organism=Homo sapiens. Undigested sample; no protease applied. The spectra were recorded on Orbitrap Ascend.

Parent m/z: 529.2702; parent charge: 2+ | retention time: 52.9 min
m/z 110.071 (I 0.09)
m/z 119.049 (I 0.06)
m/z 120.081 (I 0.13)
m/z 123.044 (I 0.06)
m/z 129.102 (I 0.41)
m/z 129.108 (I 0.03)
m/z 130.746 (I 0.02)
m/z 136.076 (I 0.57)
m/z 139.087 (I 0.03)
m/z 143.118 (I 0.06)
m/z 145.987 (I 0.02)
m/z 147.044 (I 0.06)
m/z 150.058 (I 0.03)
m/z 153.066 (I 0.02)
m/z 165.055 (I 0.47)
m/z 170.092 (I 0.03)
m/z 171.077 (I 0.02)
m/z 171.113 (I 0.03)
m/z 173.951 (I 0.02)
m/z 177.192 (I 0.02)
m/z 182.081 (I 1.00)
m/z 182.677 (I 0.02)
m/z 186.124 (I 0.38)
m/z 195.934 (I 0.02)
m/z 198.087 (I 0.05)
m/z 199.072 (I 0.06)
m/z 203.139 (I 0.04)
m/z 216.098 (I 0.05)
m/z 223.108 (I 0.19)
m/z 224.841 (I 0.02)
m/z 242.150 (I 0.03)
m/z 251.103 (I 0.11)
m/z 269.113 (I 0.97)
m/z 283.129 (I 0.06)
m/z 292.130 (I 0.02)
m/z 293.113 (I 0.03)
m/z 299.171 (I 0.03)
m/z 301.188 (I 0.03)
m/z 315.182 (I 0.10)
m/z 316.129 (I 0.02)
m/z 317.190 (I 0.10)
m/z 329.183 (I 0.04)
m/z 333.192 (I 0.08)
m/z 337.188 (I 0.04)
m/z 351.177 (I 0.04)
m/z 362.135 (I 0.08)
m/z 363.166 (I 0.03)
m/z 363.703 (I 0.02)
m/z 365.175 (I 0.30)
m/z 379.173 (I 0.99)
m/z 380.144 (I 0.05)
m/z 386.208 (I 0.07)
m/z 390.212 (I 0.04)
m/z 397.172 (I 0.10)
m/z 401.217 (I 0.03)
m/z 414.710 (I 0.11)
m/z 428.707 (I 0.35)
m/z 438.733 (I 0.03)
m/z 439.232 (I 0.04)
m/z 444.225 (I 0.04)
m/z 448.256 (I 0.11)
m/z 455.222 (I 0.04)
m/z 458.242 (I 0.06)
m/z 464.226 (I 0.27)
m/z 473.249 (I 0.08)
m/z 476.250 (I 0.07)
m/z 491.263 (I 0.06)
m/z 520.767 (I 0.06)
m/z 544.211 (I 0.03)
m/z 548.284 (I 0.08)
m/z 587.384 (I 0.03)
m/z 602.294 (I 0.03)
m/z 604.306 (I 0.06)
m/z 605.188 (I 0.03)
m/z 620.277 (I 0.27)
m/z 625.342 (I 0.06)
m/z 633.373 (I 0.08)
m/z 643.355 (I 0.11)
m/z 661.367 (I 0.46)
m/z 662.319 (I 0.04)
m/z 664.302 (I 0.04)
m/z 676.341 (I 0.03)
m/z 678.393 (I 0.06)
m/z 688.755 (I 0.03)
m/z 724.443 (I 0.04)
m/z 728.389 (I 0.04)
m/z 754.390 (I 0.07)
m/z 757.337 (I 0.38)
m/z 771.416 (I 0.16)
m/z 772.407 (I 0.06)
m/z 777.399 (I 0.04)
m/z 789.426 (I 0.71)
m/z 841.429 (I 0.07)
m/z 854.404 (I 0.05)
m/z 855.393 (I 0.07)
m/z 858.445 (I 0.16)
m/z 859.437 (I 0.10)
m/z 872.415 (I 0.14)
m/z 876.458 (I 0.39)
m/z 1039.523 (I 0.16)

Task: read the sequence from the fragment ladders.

With a charge of 2+, the precursor at m/z 529.2702 amounts to 1056.526 Da as a neutral molecule.

y-ion series, C-terminus onward, starting at 19.018 (water plus a proton):
y1 182.081: +163.063 = Y
y2 269.113: +87.032 = S
y3 397.172: +128.059 = Q
y 872.415: +475.243 = a stretch of undetermined residues
From the end of the y ladder to the whole peptide (MH+): 185.12 = tentatively G + K, order unknown

Here is the b series, read from the N-terminus and starting from a proton (1.007):
b2 186.124: +185.117 = tentatively G + K, order unknown
b3 333.192: +147.068 = F
b4 390.212: +57.020 = G
b5 491.263: +101.051 = T
b6 548.284: +57.021 = G
b7 661.367: +113.083 = L/I
b8 789.426: +128.059 = Q
b9 876.458: +87.032 = S
Taking water and the last b ion from MH+ leaves 163.06 = Y

Together the steps give (185.117 Da)FGTGLQSY, with each open stretch written as its mass. Read L as L or I.

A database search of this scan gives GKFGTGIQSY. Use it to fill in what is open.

185.117: GK, 185.116 by calculation
The whole peptide comes to 1056.524 Da, against 1056.526 measured.

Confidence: very strong, 99%
Annotation: 182.081 y1; 269.113 y2; 789.426 b8; 136.076 imm. Y; 661.367 b7; 876.458 b9; 186.124 b2; 858.445 b9-H2O; 771.416 b8-H2O; 872.415 y8; 120.081 imm. F; 251.103 y2-H2O; 643.355 b7-H2O; 315.182 b3-H2O; 859.437 b9-NH3; 397.172 y3; 333.192 b3; 633.373 a7; 548.284 b6; 473.249 b5-H2O; 855.393 y8-NH3; 386.208 b8-H2O(2+); 143.118 int(GI-CO); 491.263 b5; 216.098 int(QS); 198.087 int(QS-H2O); 380.144 y3-NH3; 854.404 y8-H2O; 390.212 b4; 329.183 int(IQS); 363.166 int(FGTG); 299.171 int(GIQ); 438.733 b9(2+); 171.113 int(GI); 242.150 int(IQ)